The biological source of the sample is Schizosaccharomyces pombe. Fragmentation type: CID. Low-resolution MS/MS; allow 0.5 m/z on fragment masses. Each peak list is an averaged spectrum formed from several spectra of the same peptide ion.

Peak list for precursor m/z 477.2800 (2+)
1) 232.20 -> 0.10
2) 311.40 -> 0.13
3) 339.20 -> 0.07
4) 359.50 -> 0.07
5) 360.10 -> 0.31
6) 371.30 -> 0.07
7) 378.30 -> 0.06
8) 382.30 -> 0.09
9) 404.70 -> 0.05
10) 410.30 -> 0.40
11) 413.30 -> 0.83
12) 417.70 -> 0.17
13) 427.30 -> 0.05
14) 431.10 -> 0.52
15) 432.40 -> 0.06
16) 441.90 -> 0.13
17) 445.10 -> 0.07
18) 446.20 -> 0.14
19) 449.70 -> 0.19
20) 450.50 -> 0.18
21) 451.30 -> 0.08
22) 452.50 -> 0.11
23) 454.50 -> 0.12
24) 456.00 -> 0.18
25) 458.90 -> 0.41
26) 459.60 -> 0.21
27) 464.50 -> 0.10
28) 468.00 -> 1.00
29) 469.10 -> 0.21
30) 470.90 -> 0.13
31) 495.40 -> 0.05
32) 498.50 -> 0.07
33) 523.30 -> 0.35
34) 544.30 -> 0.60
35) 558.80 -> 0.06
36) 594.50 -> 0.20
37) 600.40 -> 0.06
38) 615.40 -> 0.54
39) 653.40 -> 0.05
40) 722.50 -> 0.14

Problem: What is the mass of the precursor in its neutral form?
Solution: The calculation (m/z − 1.00728) × 2 returns 952.545 Da.

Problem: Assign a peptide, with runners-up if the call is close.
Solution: AGPIAIAQGR
Conf.: near certain

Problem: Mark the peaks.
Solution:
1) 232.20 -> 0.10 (y2)
2) 311.40 -> 0.13 (?)
3) 339.20 -> 0.07 (b4)
4) 359.50 -> 0.07 (?)
5) 360.10 -> 0.31 (y3)
6) 371.30 -> 0.07 (?)
7) 378.30 -> 0.06 (?)
8) 382.30 -> 0.09 (a5)
9) 404.70 -> 0.05 (?)
10) 410.30 -> 0.40 (b5)
11) 413.30 -> 0.83 (y4-18 or y8(2+))
12) 417.70 -> 0.17 (?)
13) 427.30 -> 0.05 (?)
14) 431.10 -> 0.52 (y4)
15) 432.40 -> 0.06 (?)
16) 441.90 -> 0.13 (y9(2+))
17) 445.10 -> 0.07 (?)
18) 446.20 -> 0.14 (?)
19) 449.70 -> 0.19 (?)
20) 450.50 -> 0.18 (?)
21) 451.30 -> 0.08 (?)
22) 452.50 -> 0.11 (?)
23) 454.50 -> 0.12 (?)
24) 456.00 -> 0.18 (?)
25) 458.90 -> 0.41 (?)
26) 459.60 -> 0.21 (?)
27) 464.50 -> 0.10 (?)
28) 468.00 -> 1.00 (parent-18(2+))
29) 469.10 -> 0.21 (?)
30) 470.90 -> 0.13 (?)
31) 495.40 -> 0.05 (a6)
32) 498.50 -> 0.07 (?)
33) 523.30 -> 0.35 (b6)
34) 544.30 -> 0.60 (y5)
35) 558.80 -> 0.06 (?)
36) 594.50 -> 0.20 (b7)
37) 600.40 -> 0.06 (?)
38) 615.40 -> 0.54 (y6)
39) 653.40 -> 0.05 (?)
40) 722.50 -> 0.14 (b8)

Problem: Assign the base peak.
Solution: That's parent-18(2+) at m/z 468.00, in other words the whole peptide after loss of water.

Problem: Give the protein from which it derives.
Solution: Phosphatidylinositol 4-kinase pik1 (pik1, Q10366), residues 168 to 177.